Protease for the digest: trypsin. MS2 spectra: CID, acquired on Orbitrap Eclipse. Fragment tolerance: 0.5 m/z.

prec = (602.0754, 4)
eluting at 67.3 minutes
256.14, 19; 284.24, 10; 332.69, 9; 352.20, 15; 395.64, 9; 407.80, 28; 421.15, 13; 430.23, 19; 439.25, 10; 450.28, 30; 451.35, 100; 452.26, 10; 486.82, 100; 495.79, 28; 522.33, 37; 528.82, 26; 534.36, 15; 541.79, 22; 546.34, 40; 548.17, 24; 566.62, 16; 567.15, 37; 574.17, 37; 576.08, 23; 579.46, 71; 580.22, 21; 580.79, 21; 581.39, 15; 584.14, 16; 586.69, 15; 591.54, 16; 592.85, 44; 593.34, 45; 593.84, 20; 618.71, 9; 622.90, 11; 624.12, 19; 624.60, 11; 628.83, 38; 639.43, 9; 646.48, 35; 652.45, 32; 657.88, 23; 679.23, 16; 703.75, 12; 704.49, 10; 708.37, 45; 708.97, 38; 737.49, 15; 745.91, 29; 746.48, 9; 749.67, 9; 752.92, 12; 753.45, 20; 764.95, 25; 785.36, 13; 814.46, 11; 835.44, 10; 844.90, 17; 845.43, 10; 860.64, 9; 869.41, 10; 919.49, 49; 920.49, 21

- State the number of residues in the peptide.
  19 residues in total.

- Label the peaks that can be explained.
  451.35 [y1], 579.46 [y3], 708.37 [y11(2+)], 546.34 [b9(2+)], 522.33 [y2], 646.48 [b4], 764.95 [y12(2+)], 657.88 [y10(2+)], 737.49 [y5], 785.36 [b13(2+)], 452.26 [y1 iso1], 639.43 [b11(2+)]

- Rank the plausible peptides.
  (tmtpro)-NAGVGSSITDAEYVSAGAK(tmtpro)
Conf.: 99%
Also possible: none in contention